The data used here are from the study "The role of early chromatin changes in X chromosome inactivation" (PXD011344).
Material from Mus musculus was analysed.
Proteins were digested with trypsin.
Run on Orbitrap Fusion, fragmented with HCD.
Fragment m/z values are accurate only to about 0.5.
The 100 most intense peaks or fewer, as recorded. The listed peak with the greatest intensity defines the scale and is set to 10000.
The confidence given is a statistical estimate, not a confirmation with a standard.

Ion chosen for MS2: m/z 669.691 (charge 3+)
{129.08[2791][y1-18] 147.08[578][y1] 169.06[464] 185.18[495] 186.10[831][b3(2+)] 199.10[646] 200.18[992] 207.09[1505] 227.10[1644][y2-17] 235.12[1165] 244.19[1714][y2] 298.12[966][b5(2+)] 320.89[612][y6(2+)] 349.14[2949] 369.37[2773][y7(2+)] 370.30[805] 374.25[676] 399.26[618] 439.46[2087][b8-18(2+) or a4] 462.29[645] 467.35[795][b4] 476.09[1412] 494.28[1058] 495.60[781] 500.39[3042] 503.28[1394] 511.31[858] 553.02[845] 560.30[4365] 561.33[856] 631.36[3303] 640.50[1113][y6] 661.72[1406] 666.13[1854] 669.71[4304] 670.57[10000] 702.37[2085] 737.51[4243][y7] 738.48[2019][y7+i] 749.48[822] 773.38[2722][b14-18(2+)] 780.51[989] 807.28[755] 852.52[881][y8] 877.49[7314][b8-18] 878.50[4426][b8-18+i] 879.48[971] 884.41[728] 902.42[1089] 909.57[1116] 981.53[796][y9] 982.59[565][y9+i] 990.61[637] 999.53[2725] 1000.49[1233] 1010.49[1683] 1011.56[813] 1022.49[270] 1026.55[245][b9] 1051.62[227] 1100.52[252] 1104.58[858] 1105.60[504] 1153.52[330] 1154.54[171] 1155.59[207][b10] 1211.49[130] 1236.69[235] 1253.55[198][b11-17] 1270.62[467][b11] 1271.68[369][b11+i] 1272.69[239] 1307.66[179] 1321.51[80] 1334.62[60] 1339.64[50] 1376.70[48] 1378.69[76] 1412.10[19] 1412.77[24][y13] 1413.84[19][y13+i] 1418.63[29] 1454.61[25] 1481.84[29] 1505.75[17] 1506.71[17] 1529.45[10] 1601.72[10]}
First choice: KLKPQENGMEDPPVSLPK
Estimated confidence: near certain
Other candidates: none
Mods: none
Intensity explained: 38%
Bond coverage: 9 of 17
Protein match: Nucleolar protein 56 (Nop56, Q9D6Z1)
Protein's organism: Mus musculus